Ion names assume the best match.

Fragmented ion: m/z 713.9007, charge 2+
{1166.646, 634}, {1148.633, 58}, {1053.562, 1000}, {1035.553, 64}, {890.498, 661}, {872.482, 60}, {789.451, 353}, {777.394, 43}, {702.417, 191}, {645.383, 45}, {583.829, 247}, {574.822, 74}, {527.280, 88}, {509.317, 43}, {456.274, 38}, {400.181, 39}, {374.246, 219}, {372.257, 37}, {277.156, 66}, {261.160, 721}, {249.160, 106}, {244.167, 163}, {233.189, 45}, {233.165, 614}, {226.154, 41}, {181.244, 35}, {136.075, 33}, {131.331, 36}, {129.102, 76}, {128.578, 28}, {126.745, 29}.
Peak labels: y2 +PK (244.167), y7 (702.417), y8 +S (789.451), y9 +T (890.498), y10 +Y (1053.562), y10 2+ (527.280), y11 +I (1166.646), y11 2+ (583.829), b2 +FI (261.160), b3 +I (374.246), y1-H2O (129.102), y2-H2O (226.154), y9-H2O (872.482), y10-H2O (1035.553), y11-H2O (1148.633), y11-H2O 2+ (574.822), a2 (233.165), int. IY-CO (249.160), int. IY (277.156), imm(Y) (136.075)
Leading candidate: FIIYTSGTTAKPK
Estimated probability: 99%
Could also be: none found
Bonds covered: 6 of 12; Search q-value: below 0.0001; Organism: Ferrimicrobium acidiphilum; Precursor neutral mass: 1425.787 Da; Termini: one end was not made by the enzyme

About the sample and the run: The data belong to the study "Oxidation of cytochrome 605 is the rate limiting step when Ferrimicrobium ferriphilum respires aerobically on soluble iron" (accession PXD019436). The sample under study is from Ferrimicrobium acidiphilum DSM 19497. The enzyme used for digestion was trypsin. The spectra come from Orbitrap Fusion, and fragmentation was by HCD.